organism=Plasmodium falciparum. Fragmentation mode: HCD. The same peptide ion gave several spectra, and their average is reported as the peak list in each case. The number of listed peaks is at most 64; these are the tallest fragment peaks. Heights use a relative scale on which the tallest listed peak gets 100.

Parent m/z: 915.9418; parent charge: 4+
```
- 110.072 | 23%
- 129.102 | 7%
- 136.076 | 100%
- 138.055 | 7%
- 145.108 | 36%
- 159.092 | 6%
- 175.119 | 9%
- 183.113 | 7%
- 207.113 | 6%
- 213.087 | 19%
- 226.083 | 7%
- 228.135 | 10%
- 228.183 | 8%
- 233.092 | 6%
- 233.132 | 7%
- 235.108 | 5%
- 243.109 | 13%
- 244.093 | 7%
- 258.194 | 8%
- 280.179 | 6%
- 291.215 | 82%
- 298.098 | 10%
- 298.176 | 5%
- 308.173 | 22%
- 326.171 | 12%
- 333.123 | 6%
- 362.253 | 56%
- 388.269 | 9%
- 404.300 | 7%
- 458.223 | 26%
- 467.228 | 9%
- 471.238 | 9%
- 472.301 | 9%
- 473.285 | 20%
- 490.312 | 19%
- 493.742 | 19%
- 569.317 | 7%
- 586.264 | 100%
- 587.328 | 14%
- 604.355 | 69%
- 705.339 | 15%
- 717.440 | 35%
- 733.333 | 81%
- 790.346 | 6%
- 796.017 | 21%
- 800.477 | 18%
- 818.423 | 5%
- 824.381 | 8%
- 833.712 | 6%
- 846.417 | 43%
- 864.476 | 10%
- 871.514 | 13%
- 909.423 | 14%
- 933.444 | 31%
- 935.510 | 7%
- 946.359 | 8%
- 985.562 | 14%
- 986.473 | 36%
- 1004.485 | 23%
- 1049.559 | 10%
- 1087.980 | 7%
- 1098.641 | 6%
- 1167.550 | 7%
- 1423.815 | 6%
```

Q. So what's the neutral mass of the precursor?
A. 3659.738 Da, the result of (m/z minus 1.00728) times 4.

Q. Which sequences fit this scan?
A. (itraq4)-YYDFLSAYSSVNQGHC(cam)HPDILNAM(ox)INQAK(itraq4) (0.99)

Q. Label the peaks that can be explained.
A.
110.072  H immonium
136.076  Y immonium
145.108  cleaved tag
207.113  internal AY-28
213.087  internal PD
228.135  internal LN
235.108  internal AY
243.109  internal NQ
280.179  a_1
291.215  y_1
298.098  internal HC(cam)
308.173  b_1
326.171  internal PDI
333.123  internal NAM(ox)
362.253  y_2
471.238  b_2
472.301  y_3-18
473.285  y_3-17
490.312  y_3
586.264  b_3
587.328  y_4-17
604.355  y_4
705.339  a_4
717.440  y_5
733.333  b_4
796.017  b_19^3
800.477  y_6-64
818.423  a_5
833.712  b_20^3
846.417  b_5
864.476  y_6
871.514  y_7-64
909.423  b_22^3
933.444  b_6
935.510  y_7
985.562  y_8-64
986.473  b_7-18
1004.485  b_7
1049.559  y_8
1098.641  y_9-64
1167.550  b_8
1423.815  y_12-64

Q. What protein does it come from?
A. Ornithine aminotransferase (OAT, Q6LFH8), residues 48 to 76.

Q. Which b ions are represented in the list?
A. b1, b2, b3, b4, b5, b6, b7, b8, b19, b20 and b22.

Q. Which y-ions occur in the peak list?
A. y1, y2, y3, y4, y5, y6, y7 and y8.